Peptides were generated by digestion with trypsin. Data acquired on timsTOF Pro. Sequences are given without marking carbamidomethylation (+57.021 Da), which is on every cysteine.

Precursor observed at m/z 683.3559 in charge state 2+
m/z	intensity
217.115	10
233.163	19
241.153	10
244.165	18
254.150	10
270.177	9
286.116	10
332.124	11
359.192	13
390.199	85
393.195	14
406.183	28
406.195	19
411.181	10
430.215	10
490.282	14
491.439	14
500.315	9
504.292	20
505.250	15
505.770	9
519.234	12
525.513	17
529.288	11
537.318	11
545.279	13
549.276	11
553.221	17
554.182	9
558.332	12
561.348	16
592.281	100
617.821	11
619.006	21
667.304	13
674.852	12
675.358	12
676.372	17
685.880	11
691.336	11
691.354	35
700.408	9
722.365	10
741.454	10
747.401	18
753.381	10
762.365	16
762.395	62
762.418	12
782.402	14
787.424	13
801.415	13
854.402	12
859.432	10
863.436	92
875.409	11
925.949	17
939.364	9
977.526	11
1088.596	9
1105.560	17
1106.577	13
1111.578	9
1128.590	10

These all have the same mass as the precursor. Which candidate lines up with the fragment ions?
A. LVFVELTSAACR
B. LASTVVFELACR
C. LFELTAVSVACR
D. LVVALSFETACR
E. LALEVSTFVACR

C - LFELTAVSVACR. The matched b and y ions number 1 for A, 1 for B, 9 for C, 1 for D and 3 for E.

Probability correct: 90%
Ions assigned:
mz,ion
233.16,a2
359.19,internal TAVS
390.20,b3
406.18,y3
505.25,y4
592.28,y5
617.82,y11-H2O 2+
674.85,p-NH3 2+
675.36,b6
691.35,y6
762.40,y7
863.44,y8
1105.56,y10